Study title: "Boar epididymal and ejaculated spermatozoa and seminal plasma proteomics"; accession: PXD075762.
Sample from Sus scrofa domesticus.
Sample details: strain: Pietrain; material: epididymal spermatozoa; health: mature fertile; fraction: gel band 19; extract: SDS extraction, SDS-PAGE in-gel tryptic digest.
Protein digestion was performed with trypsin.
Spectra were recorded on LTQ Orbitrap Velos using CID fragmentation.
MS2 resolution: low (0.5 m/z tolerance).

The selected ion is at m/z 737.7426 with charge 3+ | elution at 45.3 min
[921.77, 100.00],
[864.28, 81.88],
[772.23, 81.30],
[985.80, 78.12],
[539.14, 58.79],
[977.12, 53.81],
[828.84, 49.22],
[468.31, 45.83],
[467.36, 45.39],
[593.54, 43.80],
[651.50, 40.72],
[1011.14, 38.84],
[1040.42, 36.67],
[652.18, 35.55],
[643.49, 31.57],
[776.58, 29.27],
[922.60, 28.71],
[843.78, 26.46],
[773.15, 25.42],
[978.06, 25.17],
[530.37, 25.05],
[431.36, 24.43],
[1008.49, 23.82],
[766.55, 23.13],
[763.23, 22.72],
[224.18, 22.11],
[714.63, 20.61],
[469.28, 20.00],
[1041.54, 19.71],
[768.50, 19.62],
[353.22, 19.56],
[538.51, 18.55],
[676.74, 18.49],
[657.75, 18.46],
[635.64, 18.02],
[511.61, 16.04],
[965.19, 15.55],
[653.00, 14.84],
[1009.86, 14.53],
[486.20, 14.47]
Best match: QIQDAIDLEKSQQALVQKR [0.99]
Mods: none
Formula: C94H163N29O32
Theoretical neutral mass: 2210.2019 Da
Mass error: +1.8 ppm
Explained intensity: 56%
Cleavages seen: 9 of 18
Measured neutral mass: 2210.206 Da
Stretches of unproven order: Q1-I2, D7-E9, K10-A14, Q17-R19
Labelled peaks: b(2)-H2O+ (224.18); b(3)-NH3+ or y(9)+++ (353.22); y(3)+ (431.36); b(4)-H2O+ (467.36); b(4)-NH3+ (468.31); y(4)+ (530.37); y(10)++ (593.54); y(5)+ (643.49); y(17)+++ or y(11)++ (657.75); y(6)+ or y(12)++ (714.63); y(13)-H2O++ (763.23); b(7)-H2O+ (766.55); y(13)++ (772.23); y(14)++ (828.84); y(15)++ (864.28); y(16)++ (921.77); y(17)++ (985.80); b(9)-H2O+ (1008.49)